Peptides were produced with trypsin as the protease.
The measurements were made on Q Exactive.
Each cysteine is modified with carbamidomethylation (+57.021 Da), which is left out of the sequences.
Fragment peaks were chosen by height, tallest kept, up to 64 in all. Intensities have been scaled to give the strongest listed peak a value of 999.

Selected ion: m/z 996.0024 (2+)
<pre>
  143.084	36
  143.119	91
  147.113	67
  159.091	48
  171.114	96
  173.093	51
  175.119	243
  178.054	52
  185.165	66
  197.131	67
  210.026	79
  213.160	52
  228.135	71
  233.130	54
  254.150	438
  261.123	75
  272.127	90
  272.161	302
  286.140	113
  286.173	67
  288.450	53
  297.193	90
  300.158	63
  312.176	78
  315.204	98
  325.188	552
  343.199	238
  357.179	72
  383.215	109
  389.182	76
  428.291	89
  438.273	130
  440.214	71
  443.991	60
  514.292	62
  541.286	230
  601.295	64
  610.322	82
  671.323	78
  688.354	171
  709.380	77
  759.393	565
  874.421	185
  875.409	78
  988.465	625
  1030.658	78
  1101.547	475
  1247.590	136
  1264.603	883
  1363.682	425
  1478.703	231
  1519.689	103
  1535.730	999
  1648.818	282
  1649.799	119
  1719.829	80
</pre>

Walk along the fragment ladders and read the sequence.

The 2+ precursor ion, m/z 996.0024, has neutral mass 1989.990 Da.

y series, C-terminal end first, starting from the mass of water plus a proton (19.018):
y1 175.119: +156.101 = R
y2 312.176: +137.057 = H
y3 383.215: +71.039 = A
y5 541.286: +158.071 = tentatively A + S, or G + T, order unknown
y6 688.354: +147.068 = F
y7 759.393: +71.039 = A
y8 874.421: +115.028 = D
y9 988.465: +114.044 = N
y10 1101.547: +113.082 = L/I
y11 1264.603: +163.056 = Y
y12 1363.682: +99.079 = V
y13 1478.703: +115.021 = D
y14 1535.730: +57.027 = G
y15 1648.818: +113.088 = L/I
From the last y ion to the intact peptide (MH+): 342.18 = tentatively R + W, order unknown

b series from the N-terminal end, starting value H+ (1.007):
b2 171.114: +170.107 = tentatively A + V, or G + L/I, order unknown
b3 272.161: +101.047 = T
b4 343.199: +71.038 = A

These singly charged ions give only part of the sequence: <gap 170.107>TALGDVYLNDAF<gap 158.071>AHR. I and L are not distinguished.

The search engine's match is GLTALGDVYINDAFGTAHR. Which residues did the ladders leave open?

- GL: calculated 170.106, observed 170.107
- GT: calculated 158.069, observed 158.071
Calculated mass 1989.991 Da; observed 1989.990 Da.

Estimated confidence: high, 99%
Peak labels:
a2 143.119
b2 171.114
internal TA 173.093
y1 175.119
internal IN 228.135
b3-H2O 254.150
internal GDV 272.127
b3 272.161
internal LGD 286.140
y2 312.176
a4 315.204
b4-H2O 325.188
b4 343.199
internal ALGD 357.179
y3 383.215
b5-H2O 438.273
y5 541.286
b7-H2O 610.322
y6-NH3 671.323
y6 688.354
b8-H2O 709.380
y7 759.393
y8 874.421
y9 988.465
y10 1101.547
y11-NH3 1247.590
y11 1264.603
y12 1363.682
y13 1478.703
y14 1535.730
y15 1648.818
y16 1719.829